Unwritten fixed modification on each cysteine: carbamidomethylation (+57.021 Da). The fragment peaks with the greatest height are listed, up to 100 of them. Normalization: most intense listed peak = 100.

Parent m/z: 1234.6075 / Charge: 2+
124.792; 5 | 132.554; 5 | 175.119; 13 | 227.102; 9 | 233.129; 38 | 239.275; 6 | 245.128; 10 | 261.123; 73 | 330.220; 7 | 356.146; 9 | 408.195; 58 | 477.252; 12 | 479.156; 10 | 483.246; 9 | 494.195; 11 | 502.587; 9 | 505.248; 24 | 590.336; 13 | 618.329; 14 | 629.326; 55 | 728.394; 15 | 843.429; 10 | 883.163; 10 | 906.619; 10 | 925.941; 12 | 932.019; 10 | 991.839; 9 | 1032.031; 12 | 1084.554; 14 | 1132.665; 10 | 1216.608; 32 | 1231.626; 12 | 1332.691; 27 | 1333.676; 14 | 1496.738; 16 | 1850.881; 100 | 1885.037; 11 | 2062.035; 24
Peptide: PYFPIPEEYTFIQN[Deamidated]VPLEDR - probable
PTMs: deamidation on N14 | Molecular formula: C117H166N24O35 | Theoretical neutral mass: 2467.1947 Da | Share of listed intensity explained: 70% | Bonds covered: 11 of 19 | Source protein: Heterogeneous nuclear ribonucleoprotein U (HNRNPU, Q00839) | Residues: 465-484 | Taxon: Homo sapiens | Measured neutral mass: 2467.200 Da | Residues the ladder does not order: P1-Y2, P6-Y9, I12-Q13, P16-D19
Ions assigned:
| m/z | ion |
|---|---|
| 175.119 | y1 |
| 629.326 | y5 |
| 728.394 | y6 |
| 843.429 | y7 |
| 1084.554 | y9 |
| 1231.626 | y10 |
| 1332.691 | y11 |
| 1850.881 | y15 |
| 925.941 | y15 2+ |
| 261.123 | b2 |
| 408.195 | b3 |
| 505.248 | b4 |
| 618.329 | b5 |
| 233.129 | a2 |
| 477.252 | a4 |
| 590.336 | a5 |
| 227.102 | int. PE |
| 245.128 | int. FP |
| 356.146 | int. PEE |

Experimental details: Sample species: Homo sapiens. Sample details: run type: fraction series; strain: HEK293; material: cells; dose: 25 µg peptide; fraction: 01. The peptides result from digestion with trypsin. Peptide fragmentation: HCD.